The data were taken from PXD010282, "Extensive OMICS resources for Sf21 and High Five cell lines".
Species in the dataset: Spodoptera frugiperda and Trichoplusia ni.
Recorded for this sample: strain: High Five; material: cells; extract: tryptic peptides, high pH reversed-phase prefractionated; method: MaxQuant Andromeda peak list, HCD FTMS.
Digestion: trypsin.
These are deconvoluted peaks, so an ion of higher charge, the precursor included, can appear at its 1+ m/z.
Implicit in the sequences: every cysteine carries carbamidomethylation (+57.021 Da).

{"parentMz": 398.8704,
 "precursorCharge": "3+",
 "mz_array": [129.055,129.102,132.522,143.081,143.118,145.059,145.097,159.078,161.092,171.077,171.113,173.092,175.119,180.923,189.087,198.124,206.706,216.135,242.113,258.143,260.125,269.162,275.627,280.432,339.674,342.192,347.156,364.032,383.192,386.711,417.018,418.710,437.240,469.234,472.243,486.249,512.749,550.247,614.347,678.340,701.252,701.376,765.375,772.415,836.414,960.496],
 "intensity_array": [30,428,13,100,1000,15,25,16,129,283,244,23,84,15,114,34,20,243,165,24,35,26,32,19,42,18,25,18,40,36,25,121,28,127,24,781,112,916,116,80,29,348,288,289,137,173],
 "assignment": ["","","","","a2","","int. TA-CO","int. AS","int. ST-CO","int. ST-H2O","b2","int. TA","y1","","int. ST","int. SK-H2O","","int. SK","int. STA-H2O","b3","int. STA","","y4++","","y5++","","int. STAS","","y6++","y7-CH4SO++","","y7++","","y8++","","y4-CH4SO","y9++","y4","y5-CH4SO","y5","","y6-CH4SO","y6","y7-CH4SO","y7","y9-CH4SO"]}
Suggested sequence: AVSTASKPM[+15.9949]MR
Estimated confidence: uncertain, 50%
Lower-ranked matches: AVSTASKPMM[+15.9949]R [uncertain, 50%]
Localization is not certain.